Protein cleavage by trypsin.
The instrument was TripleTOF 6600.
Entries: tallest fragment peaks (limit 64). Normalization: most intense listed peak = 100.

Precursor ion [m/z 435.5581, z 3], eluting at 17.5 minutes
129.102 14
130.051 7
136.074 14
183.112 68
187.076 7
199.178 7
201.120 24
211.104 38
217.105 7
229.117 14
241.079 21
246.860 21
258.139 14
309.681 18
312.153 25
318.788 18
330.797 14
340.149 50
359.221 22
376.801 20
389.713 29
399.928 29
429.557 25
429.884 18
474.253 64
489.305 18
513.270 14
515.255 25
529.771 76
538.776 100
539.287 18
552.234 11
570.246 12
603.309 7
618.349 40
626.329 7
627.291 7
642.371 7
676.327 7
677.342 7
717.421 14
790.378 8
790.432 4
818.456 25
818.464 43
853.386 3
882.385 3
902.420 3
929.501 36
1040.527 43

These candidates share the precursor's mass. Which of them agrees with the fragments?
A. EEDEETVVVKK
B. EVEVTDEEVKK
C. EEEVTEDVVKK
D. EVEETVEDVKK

D, i.e. EVEETVEDVKK.

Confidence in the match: 0.99
Labelled peaks: [(538.776, "y9++"), (529.771, "y9-H2O++"), (474.253, "y8++"), (340.149, "b3-H2O"), (818.464, "y7"), (618.349, "y5"), (211.104, "b2-H2O"), (929.501, "y8-H2O"), (429.557, "precursor-H2O+++"), (201.120, "a2"), (309.681, "y5++"), (429.884, "precursor-NH3+++"), (489.305, "y4"), (129.102, "y1-H2O"), (229.117, "b2"), (717.421, "y6"), (570.246, "b5-H2O")]